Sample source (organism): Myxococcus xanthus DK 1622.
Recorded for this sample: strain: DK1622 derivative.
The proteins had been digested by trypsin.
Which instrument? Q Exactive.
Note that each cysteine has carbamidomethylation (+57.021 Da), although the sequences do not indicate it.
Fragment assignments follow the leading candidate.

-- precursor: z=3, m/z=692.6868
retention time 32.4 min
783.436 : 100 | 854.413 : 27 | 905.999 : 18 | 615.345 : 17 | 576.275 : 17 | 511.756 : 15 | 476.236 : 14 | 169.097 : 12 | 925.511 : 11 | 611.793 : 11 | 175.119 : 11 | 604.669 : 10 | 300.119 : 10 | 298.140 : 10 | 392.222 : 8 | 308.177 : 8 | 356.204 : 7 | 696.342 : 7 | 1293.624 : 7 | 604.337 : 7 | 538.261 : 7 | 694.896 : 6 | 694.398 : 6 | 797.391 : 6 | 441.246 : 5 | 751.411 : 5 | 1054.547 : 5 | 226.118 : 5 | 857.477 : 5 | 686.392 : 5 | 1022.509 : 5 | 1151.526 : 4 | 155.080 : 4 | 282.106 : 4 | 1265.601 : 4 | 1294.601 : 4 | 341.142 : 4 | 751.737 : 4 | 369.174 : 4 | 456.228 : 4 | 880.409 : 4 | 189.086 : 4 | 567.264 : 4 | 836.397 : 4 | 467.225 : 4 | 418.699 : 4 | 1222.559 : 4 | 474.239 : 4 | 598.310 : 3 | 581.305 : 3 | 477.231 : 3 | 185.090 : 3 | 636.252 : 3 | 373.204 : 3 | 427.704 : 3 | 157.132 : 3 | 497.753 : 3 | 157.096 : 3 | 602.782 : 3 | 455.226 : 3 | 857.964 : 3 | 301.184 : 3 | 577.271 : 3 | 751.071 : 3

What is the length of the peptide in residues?
22 residues long.

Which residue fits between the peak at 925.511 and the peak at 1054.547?
gap=129.036; residue=glutamate (E); residue mass=129.043

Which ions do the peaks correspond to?
175.119 [y1 +R]; 615.345 [y5]; 308.177 [y5(2+)]; 686.392 [y6 +A]; 783.436 [y7 +P]; 392.222 [y7(2+)]; 925.511 [y9 +AA]; 1054.547 [y10 +E]; 356.204 [b4]; 696.342 [b8]; 797.391 [b9 +T]; 854.413 [b10 +G]; 427.704 [b10(2+)]; 476.236 [b11(2+) +P]; 1022.509 [b12 +A]; 511.756 [b12(2+)]; 576.275 [b13(2+) +E]; 611.793 [b14(2+) +A]; 1293.624 [b15 +A]; 836.397 [b10-H2O]; 418.699 [b10-H2O(2+)]; 467.225 [b11-H2O(2+)]; 567.264 [b13-H2O(2+)]; 602.782 [b14-H2O(2+)]; 155.080 [int(PG)]; 169.097 [int(PA)]; 226.118 [int(PGA)]; 298.140 [int(PAE)]

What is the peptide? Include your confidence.
AGARPGADTGPAEAAPAPTLER
Chance of being right: 0.99

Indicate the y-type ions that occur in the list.
y1, y5, y6, y7, y9 and y10.

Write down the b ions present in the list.
b4, b8, b9, b10, b11, b12, b13, b14 and b15.